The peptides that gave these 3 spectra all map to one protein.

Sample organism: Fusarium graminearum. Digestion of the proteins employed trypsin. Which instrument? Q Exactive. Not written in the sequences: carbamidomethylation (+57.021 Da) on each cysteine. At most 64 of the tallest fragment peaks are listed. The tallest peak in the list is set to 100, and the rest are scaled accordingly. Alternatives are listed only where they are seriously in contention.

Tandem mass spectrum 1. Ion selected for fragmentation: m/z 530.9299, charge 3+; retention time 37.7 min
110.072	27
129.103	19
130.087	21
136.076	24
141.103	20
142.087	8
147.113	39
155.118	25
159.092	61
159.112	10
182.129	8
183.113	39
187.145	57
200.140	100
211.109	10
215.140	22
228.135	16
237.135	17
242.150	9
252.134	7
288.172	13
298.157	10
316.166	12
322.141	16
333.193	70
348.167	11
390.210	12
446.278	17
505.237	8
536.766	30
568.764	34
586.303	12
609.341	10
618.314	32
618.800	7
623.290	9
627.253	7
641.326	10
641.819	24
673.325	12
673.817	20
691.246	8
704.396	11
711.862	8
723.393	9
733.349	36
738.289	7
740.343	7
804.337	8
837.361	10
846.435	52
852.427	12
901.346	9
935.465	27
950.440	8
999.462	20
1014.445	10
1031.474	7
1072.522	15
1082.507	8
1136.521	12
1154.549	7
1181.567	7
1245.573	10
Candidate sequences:
#1 NLQVHM(ox)ENYLWK 0.99
What each peak is: 147.113 y1 | 333.193 y2 | 446.278 y3 | 609.341 y4 | 852.427 y6 | 999.462 y7 | 1136.521 y8 | 568.764 y8++ | 228.135 b2 | 129.103 y1-H2O | 130.087 y1-NH3 | 316.166 y2-NH3 | 935.465 y7-CH4SO | 1072.522 y8-CH4SO | 536.766 y8-CH4SO++ | 673.325 y10-H2O++ | 673.817 y10-NH3++ | 211.109 b2-NH3 | 200.140 a2 | 237.135 int VH | 242.150 int LQ | 110.072 H immonium | 136.076 Y immonium | 159.092 W immonium

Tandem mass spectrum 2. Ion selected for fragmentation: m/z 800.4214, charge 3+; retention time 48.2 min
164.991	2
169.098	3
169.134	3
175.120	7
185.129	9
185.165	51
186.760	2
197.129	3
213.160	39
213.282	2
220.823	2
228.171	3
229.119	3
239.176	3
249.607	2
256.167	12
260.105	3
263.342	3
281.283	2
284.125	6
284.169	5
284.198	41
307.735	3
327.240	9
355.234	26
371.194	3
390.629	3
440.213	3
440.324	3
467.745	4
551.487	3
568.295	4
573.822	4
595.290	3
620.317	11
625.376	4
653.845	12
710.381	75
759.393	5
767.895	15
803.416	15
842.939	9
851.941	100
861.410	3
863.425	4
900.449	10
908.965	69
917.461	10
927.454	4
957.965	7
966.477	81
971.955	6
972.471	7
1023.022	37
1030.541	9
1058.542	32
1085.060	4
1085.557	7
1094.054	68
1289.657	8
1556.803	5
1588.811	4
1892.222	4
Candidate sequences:
#1 VIAAIDNPADICVISARPYGQR 0.99
What each peak is: 175.120 y1 | 620.317 y5 | 467.745 y8++ | 573.822 y10++ | 653.845 y11++ | 710.381 y12++ | 767.895 y13++ | 803.416 y14++ | 851.941 y15++ | 908.965 y16++ | 966.477 y17++ | 1023.022 y18++ | 1058.542 y19++ | 1094.054 y20++ | 213.160 b2 | 284.198 b3 | 355.234 b4 | 759.393 y6-NH3 | 917.461 y8-NH3 | 1030.541 y9-NH3 | 1289.657 y11-NH3 | 1588.811 y14-NH3 | 842.939 y15-H2O++ | 900.449 y16-NH3++ | 957.965 y17-NH3++ | 1085.060 y20-H2O++ | 185.165 a2 | 327.240 a4 | 169.098 int PA | 185.129 int IA | 229.119 int ID | 256.167 int IAA | 260.105 int CV | 284.125 int PAD | 371.194 int AAID | 440.213 int IDNP | 1085.557 y20-H2O++ isotope

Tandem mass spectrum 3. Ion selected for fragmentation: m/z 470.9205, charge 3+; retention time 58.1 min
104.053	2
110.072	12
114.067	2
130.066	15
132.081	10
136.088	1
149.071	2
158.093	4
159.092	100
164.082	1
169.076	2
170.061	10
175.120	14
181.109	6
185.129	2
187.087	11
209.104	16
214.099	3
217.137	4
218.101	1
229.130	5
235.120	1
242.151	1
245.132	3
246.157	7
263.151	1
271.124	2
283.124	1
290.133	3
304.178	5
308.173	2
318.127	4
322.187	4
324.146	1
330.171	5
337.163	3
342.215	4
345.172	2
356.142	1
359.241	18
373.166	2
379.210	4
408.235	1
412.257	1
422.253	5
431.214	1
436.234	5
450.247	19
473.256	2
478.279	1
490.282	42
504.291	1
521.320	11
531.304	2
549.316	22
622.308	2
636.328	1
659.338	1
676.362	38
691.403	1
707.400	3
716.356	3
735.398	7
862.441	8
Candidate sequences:
#1 HAIGAVWWMLAR 0.99
What each peak is: 175.120 y1 | 246.157 y2 | 359.241 y3 | 490.282 y4 | 676.362 y5 | 862.441 y6 | 209.104 b2 | 322.187 b3 | 379.210 b4 | 450.247 b5 | 549.316 b6 | 735.398 b7 | 158.093 y1-NH3 | 229.130 y2-NH3 | 342.215 y3-NH3 | 473.256 y4-NH3 | 659.338 y5-NH3 | 330.171 y5-NH3++ | 304.178 b3-H2O | 531.304 b6-H2O | 181.109 a2 | 422.253 a5 | 521.320 a6 | 707.400 a7 | 185.129 int AI | 217.137 int ML-CO | 242.151 int AIG | 245.132 int ML | 290.133 int WM-CO | 318.127 int WM | 345.172 int WW-CO | 373.166 int WW | 431.214 int WML | 104.053 M immonium | 110.072 H immonium | 159.092 W immonium

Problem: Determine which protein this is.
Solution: Small ribosomal subunit protein uS2 (RPS0, A0A2H3HG08, Gibberella zeae).

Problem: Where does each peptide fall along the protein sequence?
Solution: NLQVHMENYLWK (31-42), VIAAIDNPADICVISARPYGQR (66-87), HAIGAVWWMLAR (171-182).

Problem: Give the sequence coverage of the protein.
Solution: The protein has 294 residues and they cover 46 of them (16%).